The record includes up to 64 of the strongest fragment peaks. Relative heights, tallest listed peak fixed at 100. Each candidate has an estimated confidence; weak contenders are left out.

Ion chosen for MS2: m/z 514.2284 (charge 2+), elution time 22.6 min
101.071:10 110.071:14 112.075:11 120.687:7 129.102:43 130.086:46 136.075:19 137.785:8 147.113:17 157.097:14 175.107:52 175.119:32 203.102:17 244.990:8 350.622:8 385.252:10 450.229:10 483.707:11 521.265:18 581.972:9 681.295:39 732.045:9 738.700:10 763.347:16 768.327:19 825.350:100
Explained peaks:
mz,ion
175.107,a2
175.119,y1
203.102,b2
450.229,y4
521.265,y5
681.295,y6
768.327,y7
825.350,y8
Suggested sequence: TTGSC(cam)ASTSR, 99%
Theoretical neutral mass: 1026.4400 Da; Share of listed intensity explained: 51%; Backbone bonds with an ion: 6 of 9; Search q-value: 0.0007; Organism: Mus musculus; Neutral mass: 1026.442 Da

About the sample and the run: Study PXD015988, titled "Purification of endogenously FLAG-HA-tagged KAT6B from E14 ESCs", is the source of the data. Species sampled: Mus musculus. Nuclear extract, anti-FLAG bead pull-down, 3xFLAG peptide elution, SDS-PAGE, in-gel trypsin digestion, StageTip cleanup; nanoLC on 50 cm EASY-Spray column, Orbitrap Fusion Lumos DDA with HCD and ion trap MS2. The proteins had been digested by trypsin. Which instrument and fragmentation? Orbitrap Fusion Lumos and HCD.